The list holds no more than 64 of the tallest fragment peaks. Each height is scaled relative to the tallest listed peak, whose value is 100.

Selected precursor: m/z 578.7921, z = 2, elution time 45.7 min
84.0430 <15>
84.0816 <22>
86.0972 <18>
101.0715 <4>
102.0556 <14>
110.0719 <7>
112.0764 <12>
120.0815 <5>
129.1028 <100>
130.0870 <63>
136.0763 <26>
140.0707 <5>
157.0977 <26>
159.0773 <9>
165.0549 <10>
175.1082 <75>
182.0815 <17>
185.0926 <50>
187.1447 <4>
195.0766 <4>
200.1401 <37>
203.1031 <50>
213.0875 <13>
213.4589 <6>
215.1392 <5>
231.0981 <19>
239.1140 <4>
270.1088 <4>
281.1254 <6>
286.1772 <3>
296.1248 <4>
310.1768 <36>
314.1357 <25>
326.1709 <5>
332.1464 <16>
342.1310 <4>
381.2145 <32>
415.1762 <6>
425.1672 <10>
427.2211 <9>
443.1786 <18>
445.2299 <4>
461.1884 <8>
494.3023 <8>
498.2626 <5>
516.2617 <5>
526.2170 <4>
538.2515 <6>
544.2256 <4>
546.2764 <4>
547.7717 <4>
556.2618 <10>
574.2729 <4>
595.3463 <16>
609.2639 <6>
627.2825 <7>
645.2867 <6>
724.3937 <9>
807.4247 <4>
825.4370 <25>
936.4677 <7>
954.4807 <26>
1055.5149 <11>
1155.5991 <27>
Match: TTETETIAKY (prob. 99%)
Calculated mass: 1155.5659 Da; Precursor mass error: +3.2 ppm; Matched intensity: 57%; From protein: Vacuolar protein sorting-associated protein 26A (VPS26A, O75436); Residues: 224-233; Neutral mass: 1155.570 Da; Residues the ladder does not order: none
Fragment assignments:
84.0430 <15> none
84.0816 <22> immonium K-NH3
86.0972 <18> immonium L/I
101.0715 <4> none
102.0556 <14> immonium E
110.0719 <7> none
112.0764 <12> none
120.0815 <5> none
129.1028 <100> none
130.0870 <63> none
136.0763 <26> immonium Y
140.0707 <5> none
157.0977 <26> none
159.0773 <9> none
165.0549 <10> none
175.1082 <75> a2
182.0815 <17> y1
185.0926 <50> b2-H2O
187.1447 <4> TI-CO internal
195.0766 <4> none
200.1401 <37> AK internal
203.1031 <50> b2
213.0875 <13> TE-H2O internal
213.4589 <6> none
215.1392 <5> TI internal
231.0981 <19> TE internal
239.1140 <4> none
270.1088 <4> none
281.1254 <6> none
286.1772 <3> TIA internal
296.1248 <4> none
310.1768 <36> y2
314.1357 <25> b3-H2O
326.1709 <5> none
332.1464 <16> b3
342.1310 <4> none
381.2145 <32> y3
415.1762 <6> none
425.1672 <10> none
427.2211 <9> none
443.1786 <18> none
445.2299 <4> TETI internal
461.1884 <8> TETE internal
494.3023 <8> y4
498.2626 <5> none
516.2617 <5> none
526.2170 <4> none
538.2515 <6> none
544.2256 <4> b5-H2O
546.2764 <4> none
547.7717 <4> none
556.2618 <10> none
574.2729 <4> none
595.3463 <16> y5
609.2639 <6> none
627.2825 <7> none
645.2867 <6> none
724.3937 <9> y6
807.4247 <4> y7-H2O
825.4370 <25> y7
936.4677 <7> y8-H2O
954.4807 <26> y8
1055.5149 <11> none
1155.5991 <27> none

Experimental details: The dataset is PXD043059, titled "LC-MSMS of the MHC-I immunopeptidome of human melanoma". Taxon: Homo sapiens. Was there a digestion step? No, the peptides were measured without protease treatment. MS used: orbitrap.